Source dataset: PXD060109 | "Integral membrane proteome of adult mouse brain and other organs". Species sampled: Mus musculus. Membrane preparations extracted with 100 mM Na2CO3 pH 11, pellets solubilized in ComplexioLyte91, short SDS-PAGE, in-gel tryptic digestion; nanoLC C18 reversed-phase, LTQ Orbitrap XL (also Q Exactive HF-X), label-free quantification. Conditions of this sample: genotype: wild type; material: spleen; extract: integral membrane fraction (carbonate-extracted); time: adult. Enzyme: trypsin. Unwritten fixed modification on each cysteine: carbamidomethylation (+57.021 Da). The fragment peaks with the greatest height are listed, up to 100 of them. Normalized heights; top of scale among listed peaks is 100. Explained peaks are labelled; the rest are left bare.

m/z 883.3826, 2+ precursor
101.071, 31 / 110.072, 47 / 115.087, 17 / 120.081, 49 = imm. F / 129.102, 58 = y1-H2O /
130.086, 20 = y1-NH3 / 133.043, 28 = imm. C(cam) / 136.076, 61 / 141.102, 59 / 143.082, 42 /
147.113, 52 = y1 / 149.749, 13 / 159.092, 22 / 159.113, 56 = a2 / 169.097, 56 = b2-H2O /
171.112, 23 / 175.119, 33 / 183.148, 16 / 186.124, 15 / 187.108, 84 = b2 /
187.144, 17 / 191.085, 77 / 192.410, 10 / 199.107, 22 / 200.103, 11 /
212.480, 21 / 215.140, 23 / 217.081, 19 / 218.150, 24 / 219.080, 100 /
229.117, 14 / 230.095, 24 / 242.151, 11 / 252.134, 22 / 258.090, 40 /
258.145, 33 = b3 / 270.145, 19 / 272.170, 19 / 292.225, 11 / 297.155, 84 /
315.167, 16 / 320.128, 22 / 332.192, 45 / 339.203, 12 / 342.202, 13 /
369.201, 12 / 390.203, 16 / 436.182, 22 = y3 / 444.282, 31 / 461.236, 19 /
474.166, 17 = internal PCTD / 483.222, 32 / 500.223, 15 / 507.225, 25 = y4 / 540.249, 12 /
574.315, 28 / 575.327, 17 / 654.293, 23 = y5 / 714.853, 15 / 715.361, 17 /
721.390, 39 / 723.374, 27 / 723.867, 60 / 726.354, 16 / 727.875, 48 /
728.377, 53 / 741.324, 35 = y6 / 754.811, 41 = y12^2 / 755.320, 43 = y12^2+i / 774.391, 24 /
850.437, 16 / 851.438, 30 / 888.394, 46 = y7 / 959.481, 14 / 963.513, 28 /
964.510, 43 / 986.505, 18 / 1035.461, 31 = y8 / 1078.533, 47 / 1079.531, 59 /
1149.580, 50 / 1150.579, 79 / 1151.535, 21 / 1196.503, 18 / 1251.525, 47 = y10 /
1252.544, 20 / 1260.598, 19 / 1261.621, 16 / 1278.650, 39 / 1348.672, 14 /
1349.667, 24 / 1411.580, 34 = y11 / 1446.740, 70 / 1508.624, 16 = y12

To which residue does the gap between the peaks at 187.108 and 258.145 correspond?
With a residue mass of 71.037, alanine (A) matches the gap of 71.037.

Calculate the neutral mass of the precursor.
1764.751 Da, from (m/z − 1.00728) × 2.

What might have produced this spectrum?
- SVAPCTDFFSFACEK 0.99

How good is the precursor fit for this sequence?
The mass error is +1.1 ppm, as the calculated m/z is 883.3816.